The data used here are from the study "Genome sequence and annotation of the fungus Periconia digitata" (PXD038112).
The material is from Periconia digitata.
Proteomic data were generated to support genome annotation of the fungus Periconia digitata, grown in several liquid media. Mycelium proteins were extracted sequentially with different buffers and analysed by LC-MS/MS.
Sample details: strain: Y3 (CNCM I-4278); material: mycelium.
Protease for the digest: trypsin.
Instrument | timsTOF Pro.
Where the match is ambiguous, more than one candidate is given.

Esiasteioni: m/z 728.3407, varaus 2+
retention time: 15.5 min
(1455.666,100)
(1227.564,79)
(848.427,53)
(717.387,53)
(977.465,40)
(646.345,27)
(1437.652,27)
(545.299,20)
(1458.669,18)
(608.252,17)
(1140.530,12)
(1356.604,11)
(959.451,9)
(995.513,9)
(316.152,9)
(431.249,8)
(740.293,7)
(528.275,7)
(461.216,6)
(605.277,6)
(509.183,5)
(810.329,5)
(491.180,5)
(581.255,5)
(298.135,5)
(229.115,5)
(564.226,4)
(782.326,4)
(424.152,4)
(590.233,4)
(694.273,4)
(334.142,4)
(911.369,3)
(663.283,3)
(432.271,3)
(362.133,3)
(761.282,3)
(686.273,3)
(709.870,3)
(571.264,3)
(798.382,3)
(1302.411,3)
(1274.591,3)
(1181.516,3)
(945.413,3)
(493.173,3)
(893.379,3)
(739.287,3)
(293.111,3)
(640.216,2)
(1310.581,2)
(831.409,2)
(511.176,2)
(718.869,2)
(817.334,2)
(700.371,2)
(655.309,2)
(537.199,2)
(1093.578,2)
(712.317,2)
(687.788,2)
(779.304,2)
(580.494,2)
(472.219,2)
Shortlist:
1. VESYEMATNGVQK, 99%
Calculated monoisotopic mass: 1454.6711 Da | Precursor error: -3.0 ppm | Bonds covered: 9 of 12 | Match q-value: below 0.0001 | Protein match: Protoporphyrinogen oxidase (PDIGIT_LOCUS8592, A0A9W4XKP9)
Interpreted peaks:
(1455.666,100) [p]
(1227.564,79) [y11]
(848.427,53) [y8]
(717.387,53) [y7]
(977.465,40) [y9]
(646.345,27) [y6]
(1437.652,27) [unknown]
(545.299,20) [y5]
(1458.669,18) [unknown]
(608.252,17) [b5]
(1140.530,12) [y10]
(1356.604,11) [y12]
(959.451,9) [y9-H2O]
(995.513,9) [unknown]
(316.152,9) [b3]
(431.249,8) [unknown]
(740.293,7) [unknown]
(528.275,7) [y5-NH3]
(461.216,6) [unknown]
(605.277,6) [y11-H2O++]
(509.183,5) [internal ESYE]
(810.329,5) [b7]
(491.180,5) [unknown]
(581.255,5) [unknown]
(298.135,5) [b3-H2O]
(229.115,5) [b2]
(564.226,4) [unknown]
(782.326,4) [unknown]
(424.152,4) [internal YEM]
(590.233,4) [b5-H2O]
(694.273,4) [unknown]
(334.142,4) [unknown]
(911.369,3) [b8]
(663.283,3) [unknown]
(432.271,3) [unknown]
(362.133,3) [unknown]
(761.282,3) [unknown]
(686.273,3) [unknown]
(709.870,3) [unknown]
(571.264,3) [unknown]
(798.382,3) [unknown]
(1302.411,3) [unknown]
(1274.591,3) [unknown]
(1181.516,3) [b11]
(945.413,3) [unknown]
(493.173,3) [unknown]
(893.379,3) [b8-H2O]
(739.287,3) [b6]
(293.111,3) [internal YE]
(640.216,2) [unknown]
(1310.581,2) [unknown]
(831.409,2) [y8-NH3]
(511.176,2) [unknown]
(718.869,2) [unknown]
(817.334,2) [unknown]
(700.371,2) [y7-NH3]
(655.309,2) [unknown]
(537.199,2) [unknown]
(1093.578,2) [unknown]
(712.317,2) [unknown]
(687.788,2) [unknown]
(779.304,2) [unknown]
(580.494,2) [unknown]
(472.219,2) [unknown]